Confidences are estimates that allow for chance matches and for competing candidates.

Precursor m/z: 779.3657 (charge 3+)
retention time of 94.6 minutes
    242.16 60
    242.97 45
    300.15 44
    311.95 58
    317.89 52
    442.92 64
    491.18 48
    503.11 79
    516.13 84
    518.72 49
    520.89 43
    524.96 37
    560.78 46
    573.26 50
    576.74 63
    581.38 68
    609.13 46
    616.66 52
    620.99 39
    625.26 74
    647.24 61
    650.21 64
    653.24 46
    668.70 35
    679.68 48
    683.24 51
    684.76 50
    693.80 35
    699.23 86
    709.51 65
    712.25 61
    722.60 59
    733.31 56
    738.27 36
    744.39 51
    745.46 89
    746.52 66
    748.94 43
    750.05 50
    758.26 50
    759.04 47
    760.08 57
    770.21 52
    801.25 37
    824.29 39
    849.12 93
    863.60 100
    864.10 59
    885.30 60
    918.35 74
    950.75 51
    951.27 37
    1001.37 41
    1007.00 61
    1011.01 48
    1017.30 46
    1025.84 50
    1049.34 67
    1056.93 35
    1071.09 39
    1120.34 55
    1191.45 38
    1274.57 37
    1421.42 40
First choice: GGSTSLQDGDVKAAVDFM[Oxidation]VAQSH 90%
Modified residues: oxidation on M18
Elemental formula: C97H154N28O37S
Calculated mass: 2335.0750 Da
Precursor mass error: +0.1 ppm
Observed mass: 2335.075 Da
Residues whose order the peaks leave open: G1-L6, Q7-D10, V11-K12, D16-H23
Fragment assignments:
    242.16 60 ?
    242.97 45 ?
    300.15 44 ?
    311.95 58 ?
    317.89 52 ?
    442.92 64 ?
    491.18 48 ?
    503.11 79 b6
    516.13 84 ?
    518.72 49 ?
    520.89 43 ?
    524.96 37 ?
    560.78 46 ?
    573.26 50 b12(2+)
    576.74 63 ?
    581.38 68 ?
    609.13 46 b13(2+)
    616.66 52 ?
    620.99 39 ?
    625.26 74 ?
    647.24 61 ?
    650.21 64 ?
    653.24 46 ?
    668.70 35 ?
    679.68 48 ?
    683.24 51 ?
    684.76 50 ?
    693.80 35 b15(2+)
    699.23 86 ?
    709.51 65 ?
    712.25 61 ?
    722.60 59 ?
    733.31 56 ?
    738.27 36 ?
    744.39 51 ?
    745.46 89 ?
    746.52 66 ?
    748.94 43 ?
    750.05 50 ?
    758.26 50 ?
    759.04 47 ?
    760.08 57 ?
    770.21 52 ?
    801.25 37 ?
    824.29 39 ?
    849.12 93 ?
    863.60 100 ?
    864.10 59 ?
    885.30 60 ?
    918.35 74 b10
    950.75 51 ?
    951.27 37 ?
    1001.37 41 ?
    1007.00 61 ?
    1011.01 48 ?
    1017.30 46 b11 or y19(2+)
    1025.84 50 ?
    1049.34 67 y9
    1056.93 35 ?
    1071.09 39 ?
    1120.34 55 y10
    1191.45 38 y11
    1274.57 37 ?
    1421.42 40 ?

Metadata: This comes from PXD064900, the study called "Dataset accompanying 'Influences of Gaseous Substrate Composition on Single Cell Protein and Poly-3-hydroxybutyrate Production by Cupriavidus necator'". In terms of species, the sample is from Cupriavidus necator H16. Cell lysis and trypsin digestion by pressure cycling; nanoLC 240 min on Ultimate 3000 with Orbitrap Fusion Lumos, data-dependent OT-IT acquisition; label-free quantification in Proteome Discoverer. Sample details: strain: H16 (ATCC 17699); material: cell pellet; medium: defined minimal medium DSM 55 modified. Digestion protease: trypsin. The experiment used Orbitrap Fusion Lumos as its mass spectrometer. Low-resolution MS/MS; allow 0.5 m/z on fragment masses.